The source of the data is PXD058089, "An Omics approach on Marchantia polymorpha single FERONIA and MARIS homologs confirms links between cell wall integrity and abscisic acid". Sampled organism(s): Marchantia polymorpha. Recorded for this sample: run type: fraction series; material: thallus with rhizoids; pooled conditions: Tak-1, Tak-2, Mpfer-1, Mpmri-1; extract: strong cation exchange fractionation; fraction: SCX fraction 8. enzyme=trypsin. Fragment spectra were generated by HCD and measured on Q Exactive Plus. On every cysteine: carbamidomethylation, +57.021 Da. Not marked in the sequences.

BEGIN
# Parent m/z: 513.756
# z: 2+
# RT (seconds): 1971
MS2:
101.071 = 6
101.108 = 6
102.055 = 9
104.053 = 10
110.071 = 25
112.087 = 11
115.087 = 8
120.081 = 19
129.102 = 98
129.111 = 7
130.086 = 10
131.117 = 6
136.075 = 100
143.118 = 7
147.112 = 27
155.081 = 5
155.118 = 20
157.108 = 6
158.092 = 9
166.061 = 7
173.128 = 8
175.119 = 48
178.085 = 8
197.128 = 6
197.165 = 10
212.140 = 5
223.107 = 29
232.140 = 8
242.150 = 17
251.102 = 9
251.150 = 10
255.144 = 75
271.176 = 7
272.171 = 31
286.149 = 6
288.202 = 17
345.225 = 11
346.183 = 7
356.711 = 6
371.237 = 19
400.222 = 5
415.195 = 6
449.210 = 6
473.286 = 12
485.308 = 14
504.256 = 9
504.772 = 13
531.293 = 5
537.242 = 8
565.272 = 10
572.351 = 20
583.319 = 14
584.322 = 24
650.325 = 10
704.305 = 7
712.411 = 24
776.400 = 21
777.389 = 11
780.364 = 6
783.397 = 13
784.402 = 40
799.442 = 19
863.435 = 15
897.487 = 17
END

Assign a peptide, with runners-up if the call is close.
YSGM(ox)VQGLR
Chance of being right: 99%

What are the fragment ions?
imm. Y at 136.075, y1 at 175.119, a2 at 223.107, y7-CH4SO at 712.411, y7 at 776.400, y5 at 572.351, y8-CH4SO at 799.442, y2 at 288.202, y8 at 863.435, y4 at 473.286, y3 at 345.225, imm. R-NH3 at 112.087, imm. M at 104.053, y1-NH3 at 158.092, b2 at 251.102, y2-NH3 at 271.176, y1-H2O at 157.108, imm. Q at 101.071

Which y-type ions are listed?
y1, y2, y3, y4, y5, y7 and y8.